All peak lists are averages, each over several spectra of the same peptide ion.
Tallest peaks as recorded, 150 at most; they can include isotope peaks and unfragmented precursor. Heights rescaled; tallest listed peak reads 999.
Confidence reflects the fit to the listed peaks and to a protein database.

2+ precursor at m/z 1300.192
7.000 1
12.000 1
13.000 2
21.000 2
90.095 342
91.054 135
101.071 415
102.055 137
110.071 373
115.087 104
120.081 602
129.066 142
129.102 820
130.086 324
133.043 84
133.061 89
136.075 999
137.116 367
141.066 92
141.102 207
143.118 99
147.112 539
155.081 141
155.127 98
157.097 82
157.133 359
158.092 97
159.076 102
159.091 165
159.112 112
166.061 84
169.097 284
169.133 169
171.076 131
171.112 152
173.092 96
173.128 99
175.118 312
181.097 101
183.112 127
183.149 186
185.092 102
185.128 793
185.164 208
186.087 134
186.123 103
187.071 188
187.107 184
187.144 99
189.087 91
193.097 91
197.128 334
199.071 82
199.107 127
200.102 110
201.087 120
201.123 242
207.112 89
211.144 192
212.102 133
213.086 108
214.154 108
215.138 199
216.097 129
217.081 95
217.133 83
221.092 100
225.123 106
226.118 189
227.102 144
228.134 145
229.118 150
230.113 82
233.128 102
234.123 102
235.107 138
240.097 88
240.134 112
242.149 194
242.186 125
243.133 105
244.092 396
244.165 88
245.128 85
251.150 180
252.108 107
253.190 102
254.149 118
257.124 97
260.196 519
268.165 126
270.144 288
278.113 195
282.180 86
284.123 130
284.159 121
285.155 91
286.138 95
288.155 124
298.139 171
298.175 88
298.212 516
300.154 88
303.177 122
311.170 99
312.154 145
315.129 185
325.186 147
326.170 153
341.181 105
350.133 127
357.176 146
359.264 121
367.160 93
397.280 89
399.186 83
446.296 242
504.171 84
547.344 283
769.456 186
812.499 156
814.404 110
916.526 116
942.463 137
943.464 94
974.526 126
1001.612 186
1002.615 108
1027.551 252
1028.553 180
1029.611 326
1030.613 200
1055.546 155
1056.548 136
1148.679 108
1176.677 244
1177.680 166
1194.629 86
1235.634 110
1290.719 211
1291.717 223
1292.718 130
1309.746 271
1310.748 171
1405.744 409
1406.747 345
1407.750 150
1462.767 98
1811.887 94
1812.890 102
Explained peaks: {"101.071": "Q immonium", "120.081": "F immonium", "129.102": "y1-H2O", "130.086": "y1-NH3", "136.075": "Y immonium", "147.112": "y1", "157.133": "a2", "185.128": "b2", "242.186": "y2-H2O", "260.196": "y2", "270.144": "int TSV-H2O", "288.155": "int TSV", "298.212": "b3", "315.129": "int ADQ", "350.133": "int YAD", "357.176": "int DQI", "359.264": "y3", "397.280": "b4", "446.296": "y4", "547.344": "y5", "769.456": "b7", "916.526": "b8", "1001.612": "a9", "1002.615": "a9 M+1", "1029.611": "b9", "1030.613": "b9 M+1", "1148.679": "a10", "1176.677": "b10", "1177.680": "b10 M+1", "1194.629": "y11", "1290.719": "b11", "1291.717": "b11 M+1", "1292.718": "b11 M+2", "1405.744": "b12", "1406.747": "b12 M+1", "1407.750": "b12 M+2", "1462.767": "b13", "1811.887": "b16", "1812.890": "b16 M+1"}
Possible peptides:
* ALIVTDRFLFNN(+0.98)GYADQITSVLK [95%]
Explained intensity: 42%; Cleavages seen: 16 of 22; Source protein: Bifunctional aldehyde-alcohol dehydrogenase AdhE (adhE, P0A9Q7); Residues: 482-504; Protein's organism: Escherichia coli

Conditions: This sample is of Escherichia coli origin. MS/MS fragmentation: HCD.